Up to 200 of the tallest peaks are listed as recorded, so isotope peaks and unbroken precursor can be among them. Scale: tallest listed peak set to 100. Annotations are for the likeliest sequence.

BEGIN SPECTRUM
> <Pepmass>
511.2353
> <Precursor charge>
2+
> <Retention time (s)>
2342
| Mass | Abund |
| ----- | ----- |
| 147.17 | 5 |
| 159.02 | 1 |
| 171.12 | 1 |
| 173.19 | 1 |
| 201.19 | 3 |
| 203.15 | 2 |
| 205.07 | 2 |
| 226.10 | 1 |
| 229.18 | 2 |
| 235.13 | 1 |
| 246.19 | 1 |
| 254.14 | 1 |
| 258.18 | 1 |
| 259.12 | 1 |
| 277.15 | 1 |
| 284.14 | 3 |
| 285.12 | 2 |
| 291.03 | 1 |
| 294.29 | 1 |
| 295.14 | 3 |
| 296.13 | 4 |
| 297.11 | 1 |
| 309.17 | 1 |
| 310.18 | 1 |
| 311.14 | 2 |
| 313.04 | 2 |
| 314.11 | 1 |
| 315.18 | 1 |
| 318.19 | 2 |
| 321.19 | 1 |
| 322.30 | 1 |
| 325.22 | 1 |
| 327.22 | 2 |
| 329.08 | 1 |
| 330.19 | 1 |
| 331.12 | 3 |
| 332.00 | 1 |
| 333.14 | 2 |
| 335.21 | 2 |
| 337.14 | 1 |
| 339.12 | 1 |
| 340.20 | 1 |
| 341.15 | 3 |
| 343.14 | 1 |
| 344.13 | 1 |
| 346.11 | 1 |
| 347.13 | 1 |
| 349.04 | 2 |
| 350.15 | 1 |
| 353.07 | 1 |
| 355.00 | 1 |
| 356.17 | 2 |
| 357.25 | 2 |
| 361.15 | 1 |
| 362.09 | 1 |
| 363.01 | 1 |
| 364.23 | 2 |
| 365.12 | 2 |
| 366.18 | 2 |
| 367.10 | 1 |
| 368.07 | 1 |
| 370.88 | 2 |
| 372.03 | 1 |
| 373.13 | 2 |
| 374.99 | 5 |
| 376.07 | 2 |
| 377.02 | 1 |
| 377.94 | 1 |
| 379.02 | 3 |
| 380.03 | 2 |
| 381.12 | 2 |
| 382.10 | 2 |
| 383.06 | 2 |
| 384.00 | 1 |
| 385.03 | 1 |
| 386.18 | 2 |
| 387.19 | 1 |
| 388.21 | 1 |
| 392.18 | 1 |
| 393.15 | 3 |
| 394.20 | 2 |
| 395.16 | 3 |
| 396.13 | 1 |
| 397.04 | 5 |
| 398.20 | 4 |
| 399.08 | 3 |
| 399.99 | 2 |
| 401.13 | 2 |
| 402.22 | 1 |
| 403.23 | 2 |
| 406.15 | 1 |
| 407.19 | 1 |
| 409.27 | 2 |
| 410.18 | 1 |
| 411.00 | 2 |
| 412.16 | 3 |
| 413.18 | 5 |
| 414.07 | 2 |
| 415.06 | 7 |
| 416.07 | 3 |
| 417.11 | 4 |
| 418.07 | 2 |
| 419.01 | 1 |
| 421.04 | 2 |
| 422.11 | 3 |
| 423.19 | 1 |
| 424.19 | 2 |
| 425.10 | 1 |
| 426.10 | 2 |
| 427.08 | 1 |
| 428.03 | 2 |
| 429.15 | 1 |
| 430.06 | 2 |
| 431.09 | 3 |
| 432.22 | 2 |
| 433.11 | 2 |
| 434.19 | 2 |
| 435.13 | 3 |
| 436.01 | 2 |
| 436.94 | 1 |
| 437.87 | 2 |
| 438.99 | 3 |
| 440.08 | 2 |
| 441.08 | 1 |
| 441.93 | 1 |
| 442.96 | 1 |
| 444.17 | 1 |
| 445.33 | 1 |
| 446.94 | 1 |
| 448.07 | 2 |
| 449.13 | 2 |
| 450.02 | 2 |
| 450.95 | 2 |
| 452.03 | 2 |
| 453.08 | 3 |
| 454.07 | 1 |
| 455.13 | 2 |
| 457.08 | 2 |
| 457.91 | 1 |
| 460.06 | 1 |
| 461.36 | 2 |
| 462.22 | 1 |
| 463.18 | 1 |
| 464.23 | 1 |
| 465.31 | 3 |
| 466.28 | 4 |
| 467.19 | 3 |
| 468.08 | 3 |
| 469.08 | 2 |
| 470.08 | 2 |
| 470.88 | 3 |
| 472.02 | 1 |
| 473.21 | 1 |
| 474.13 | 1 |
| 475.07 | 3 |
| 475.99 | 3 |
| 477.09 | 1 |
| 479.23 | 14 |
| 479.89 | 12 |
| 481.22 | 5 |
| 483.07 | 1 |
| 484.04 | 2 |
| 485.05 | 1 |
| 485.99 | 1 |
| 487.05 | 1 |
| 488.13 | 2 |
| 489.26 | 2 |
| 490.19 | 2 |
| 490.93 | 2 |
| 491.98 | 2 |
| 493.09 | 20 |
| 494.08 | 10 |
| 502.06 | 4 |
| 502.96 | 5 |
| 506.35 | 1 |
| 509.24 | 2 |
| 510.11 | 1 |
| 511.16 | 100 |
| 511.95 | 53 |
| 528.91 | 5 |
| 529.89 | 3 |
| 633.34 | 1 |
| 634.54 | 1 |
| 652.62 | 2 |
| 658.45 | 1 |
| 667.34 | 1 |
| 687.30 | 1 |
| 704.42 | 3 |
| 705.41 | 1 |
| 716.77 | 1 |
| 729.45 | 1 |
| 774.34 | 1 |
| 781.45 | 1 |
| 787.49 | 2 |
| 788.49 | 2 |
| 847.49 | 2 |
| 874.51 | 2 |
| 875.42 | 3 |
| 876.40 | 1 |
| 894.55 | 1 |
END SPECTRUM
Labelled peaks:
- 147.17: y1
- 205.07: b2
- 318.19: b3
- 335.21: y3
- 633.34: y5
- 704.42: y6
- 705.41: y6 iso1
- 774.34: b7
- 874.51: y8
- 875.42: b8
- 876.40: b8 iso1
Top hit: M[Oxidation]GLAFESTK with a sodium ion in place of a proton (+21.982 Da) (unlocalised), unlikely

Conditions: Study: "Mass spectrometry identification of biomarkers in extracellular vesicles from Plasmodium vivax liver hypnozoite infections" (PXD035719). Conditions of this sample: material: plasma extracellular vesicles. enzyme=trypsin. Acquired on Orbitrap Fusion Lumos with HCD. Fragment tolerance: 0.5 m/z.